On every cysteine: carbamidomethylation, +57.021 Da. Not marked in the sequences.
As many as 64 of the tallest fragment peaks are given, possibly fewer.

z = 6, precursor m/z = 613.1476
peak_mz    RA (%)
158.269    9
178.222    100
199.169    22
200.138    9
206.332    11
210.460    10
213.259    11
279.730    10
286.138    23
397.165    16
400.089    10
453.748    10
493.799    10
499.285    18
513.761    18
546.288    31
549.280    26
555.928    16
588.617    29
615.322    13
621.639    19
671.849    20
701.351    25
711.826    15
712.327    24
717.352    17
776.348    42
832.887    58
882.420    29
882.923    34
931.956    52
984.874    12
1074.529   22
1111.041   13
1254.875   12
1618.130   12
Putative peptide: QRLTDSIETALNLADGIVVLEFVDREDDHPHR
Certainty: 90%
Other possibilities: none
Modifications: none
Calculated monoisotopic mass: 3672.8496 Da
Explained intensity: 53%
Cleavages seen: 8 of 31
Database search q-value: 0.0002
From protein: UvrABC system protein A (uvrA, A0QYW4)
Position in protein: 216-247
Precursor neutral mass: 3672.842 Da
Peak assignments:
ion	m/z
y13^2	832.887
y15^2	931.956
y14^2 isotope	882.923
y4	546.288
y14^3	588.617
y14^2	882.420
b10-H2O^2	549.280
b6	701.351
y11^2 isotope	712.327
int. DGI	286.138
y18^2	1074.529
b12^2	671.849
y15^3	621.639
b9-H2O^2	513.761
y11^2	711.826

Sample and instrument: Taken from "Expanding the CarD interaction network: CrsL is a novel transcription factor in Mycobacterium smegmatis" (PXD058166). Species of origin: Mycolicibacterium smegmatis. The digestion used trypsin. Acquired on Orbitrap Fusion Lumos with HCD.